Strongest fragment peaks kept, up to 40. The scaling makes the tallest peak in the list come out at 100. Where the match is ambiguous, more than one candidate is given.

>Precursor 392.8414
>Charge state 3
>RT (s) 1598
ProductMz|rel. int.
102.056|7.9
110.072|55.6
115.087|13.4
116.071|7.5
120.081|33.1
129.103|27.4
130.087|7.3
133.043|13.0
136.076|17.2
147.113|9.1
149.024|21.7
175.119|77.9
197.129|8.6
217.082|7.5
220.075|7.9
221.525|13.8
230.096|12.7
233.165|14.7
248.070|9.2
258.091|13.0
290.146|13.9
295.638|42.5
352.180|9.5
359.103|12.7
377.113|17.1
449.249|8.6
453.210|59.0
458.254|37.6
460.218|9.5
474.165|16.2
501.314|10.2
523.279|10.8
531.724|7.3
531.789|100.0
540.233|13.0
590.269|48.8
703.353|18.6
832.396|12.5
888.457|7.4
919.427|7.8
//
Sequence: PC[+57.0215]SEIHYDR
Assignment confidence: 0.99
Calculated monoisotopic mass: 1175.5030 Da
From protein: Alanine--tRNA ligase, cytoplasmic (AARS1, P49588)
Position in protein: 186-194
Neutral mass: 1175.502 Da
Order not fixed by the main ion series: none
What each peak is: imm E (102.056), imm H (110.072), imm C(cam) (133.043), imm Y (136.076), y1 (175.119), int. SE (217.082), int. C[+57.0215]S-CO (220.075), a2 (230.096), int. C[+57.0215]S (248.070), b2 (258.091), y2 (290.146), y4(2+) (295.638), y5(2+) (352.180), int. C[+57.0215]SE-H2O (359.103), int. C[+57.0215]SE (377.113), y3 (453.210), y7(2+) (460.218), b4 (474.165), y8-NH3(2+) (531.724), y8(2+) (540.233), y4 (590.269), y5 (703.353), y6 (832.396), y7 (919.427)

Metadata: The sample is from Homo sapiens. Sample details: material: bladder tissue; method: LC-MS/MS, Q Exactive HF. Fragmentation technique: HCD.